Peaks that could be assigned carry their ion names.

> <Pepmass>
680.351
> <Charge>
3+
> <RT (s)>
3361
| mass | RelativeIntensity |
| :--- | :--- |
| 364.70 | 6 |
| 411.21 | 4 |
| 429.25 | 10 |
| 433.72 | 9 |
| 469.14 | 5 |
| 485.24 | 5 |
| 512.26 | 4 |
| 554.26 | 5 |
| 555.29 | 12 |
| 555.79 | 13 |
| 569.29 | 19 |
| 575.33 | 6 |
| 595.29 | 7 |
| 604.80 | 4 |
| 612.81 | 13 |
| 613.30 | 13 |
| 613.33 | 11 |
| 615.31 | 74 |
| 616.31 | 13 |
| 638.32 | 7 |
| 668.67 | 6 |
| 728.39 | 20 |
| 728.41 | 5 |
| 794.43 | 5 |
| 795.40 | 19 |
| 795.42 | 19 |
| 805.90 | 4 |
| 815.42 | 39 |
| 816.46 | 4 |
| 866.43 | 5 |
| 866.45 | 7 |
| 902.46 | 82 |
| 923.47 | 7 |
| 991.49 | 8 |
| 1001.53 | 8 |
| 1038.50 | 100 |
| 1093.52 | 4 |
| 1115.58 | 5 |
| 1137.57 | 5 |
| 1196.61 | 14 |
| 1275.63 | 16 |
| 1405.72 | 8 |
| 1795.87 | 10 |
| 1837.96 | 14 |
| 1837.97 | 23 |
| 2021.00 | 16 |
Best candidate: no peptide assigned

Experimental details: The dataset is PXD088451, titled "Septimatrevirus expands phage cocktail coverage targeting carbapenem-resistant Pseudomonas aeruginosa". Proteolytic enzyme: trypsin. The instrument was timsTOF HT.